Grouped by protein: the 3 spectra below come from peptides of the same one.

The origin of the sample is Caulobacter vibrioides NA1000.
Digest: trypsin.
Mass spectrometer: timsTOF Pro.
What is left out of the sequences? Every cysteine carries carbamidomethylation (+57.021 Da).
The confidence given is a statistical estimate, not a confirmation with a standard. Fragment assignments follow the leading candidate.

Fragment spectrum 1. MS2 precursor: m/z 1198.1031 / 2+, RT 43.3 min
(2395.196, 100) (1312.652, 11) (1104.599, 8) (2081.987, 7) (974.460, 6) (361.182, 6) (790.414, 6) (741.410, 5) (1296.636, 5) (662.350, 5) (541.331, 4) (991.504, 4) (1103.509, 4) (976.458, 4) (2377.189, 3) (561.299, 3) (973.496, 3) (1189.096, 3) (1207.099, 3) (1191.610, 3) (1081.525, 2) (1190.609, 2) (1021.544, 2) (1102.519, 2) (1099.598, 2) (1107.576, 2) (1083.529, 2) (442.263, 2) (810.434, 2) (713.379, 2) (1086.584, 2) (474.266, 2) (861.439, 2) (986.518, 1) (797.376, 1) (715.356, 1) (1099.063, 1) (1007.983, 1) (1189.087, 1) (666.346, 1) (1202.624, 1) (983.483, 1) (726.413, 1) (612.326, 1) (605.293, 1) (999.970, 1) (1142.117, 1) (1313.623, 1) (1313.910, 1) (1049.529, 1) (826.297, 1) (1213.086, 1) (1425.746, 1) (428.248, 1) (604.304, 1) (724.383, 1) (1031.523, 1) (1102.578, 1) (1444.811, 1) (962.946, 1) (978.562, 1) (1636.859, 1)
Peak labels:
y3+: 361.182
b5+: 442.263
y4+: 474.266
b6+: 541.331
y5+: 561.299
y11++: 605.293
y6+: 662.350
b8+: 713.379
y7+: 790.414
y8+: 861.439
y10+: 1081.525
b11+: 1099.598
parent-H2O++: 1189.096
y12+: 1296.636
y20+: 2081.987
parent+: 2395.196
What it could be:
* LSLAGVGDCLLSQGYAQTSIEGR | 0.99

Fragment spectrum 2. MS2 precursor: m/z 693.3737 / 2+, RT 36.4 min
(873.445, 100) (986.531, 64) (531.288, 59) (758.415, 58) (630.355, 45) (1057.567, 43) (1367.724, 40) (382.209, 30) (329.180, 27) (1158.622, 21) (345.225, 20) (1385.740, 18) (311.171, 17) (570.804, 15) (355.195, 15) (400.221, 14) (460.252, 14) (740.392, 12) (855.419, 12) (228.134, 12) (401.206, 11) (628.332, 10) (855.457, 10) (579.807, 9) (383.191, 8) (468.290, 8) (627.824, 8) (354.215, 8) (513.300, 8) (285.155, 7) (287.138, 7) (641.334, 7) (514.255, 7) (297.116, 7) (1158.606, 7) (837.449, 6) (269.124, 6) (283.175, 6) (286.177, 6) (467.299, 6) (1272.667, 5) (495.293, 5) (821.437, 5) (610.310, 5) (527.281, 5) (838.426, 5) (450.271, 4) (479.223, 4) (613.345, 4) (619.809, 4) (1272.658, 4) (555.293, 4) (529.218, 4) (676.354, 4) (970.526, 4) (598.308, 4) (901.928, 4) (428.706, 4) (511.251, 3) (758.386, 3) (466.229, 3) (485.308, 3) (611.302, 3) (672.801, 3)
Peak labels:
b2+: 228.134
internal-NTA-H2O: 269.124
internal-TAL: 286.177
internal-NTA: 287.138
b3-H2O+: 311.171
b3+: 329.180
y3+: 345.225
b4-H2O+: 382.209
b4-NH3+: 383.191
b4+: 400.221
internal-TALD: 401.206
y8-NH3++: 428.706
y4+: 460.252
a5+: 485.308
b5-H2O+: 495.293
b5+: 513.300
y5-NH3+: 514.255
y5+: 531.288
y11-H2O++: 570.804
y11++: 579.807
b6-H2O+: 610.310
b6-NH3+: 611.302
y12-H2O++: 627.824
b6+: 628.332
y6+: 630.355
y7+: 758.415
b8-H2O+: 837.449
b8-NH3+: 838.426
y8-H2O+: 855.419
b8+: 855.457
y8+: 873.445
y9+: 986.531
y10+: 1057.567
y11+: 1158.606
y12+: 1272.658
parent+: 1385.740
What it could be:
* LNTALDQVADAVR | 0.99

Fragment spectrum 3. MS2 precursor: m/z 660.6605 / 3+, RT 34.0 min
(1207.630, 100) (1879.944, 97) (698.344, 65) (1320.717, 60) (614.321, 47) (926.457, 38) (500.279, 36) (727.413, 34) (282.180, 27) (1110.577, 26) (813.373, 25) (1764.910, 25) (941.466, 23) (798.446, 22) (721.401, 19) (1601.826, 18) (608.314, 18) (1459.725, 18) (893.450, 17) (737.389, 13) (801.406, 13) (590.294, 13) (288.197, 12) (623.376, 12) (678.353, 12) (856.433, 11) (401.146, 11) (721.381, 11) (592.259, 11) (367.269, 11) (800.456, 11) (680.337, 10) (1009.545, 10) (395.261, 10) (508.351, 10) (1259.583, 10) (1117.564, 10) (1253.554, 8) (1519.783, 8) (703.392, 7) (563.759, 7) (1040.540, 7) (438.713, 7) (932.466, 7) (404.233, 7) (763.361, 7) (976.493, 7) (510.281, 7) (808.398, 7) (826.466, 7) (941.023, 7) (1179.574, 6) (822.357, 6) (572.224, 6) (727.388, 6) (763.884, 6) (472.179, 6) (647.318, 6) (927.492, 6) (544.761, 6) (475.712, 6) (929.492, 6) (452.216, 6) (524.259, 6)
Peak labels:
y2+: 288.197
y4+: 500.279
b7-H2O+: 590.294
b7+: 608.314
y5+: 614.321
b8-H2O+: 703.392
b8+: 721.401
y6+: 727.413
y7+: 798.446
b10+: 893.450
y8+: 927.492
b13+: 1253.554
y11+: 1259.583
What it could be:
* HALGAGTLGDCEALNPDLR | 0.99

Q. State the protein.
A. Vitamin B12-dependent ribonucleotide reductase (CCNA_01966, A0A0H3C970).

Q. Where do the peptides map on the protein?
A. LNTALDQVADAVR (142-154), LSLAGVGDCLLSQGYAQTSIEGR (303-325), HALGAGTLGDCEALNPDLR (558-576).

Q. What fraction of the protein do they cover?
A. 6% coverage, from 55 of 907 residues.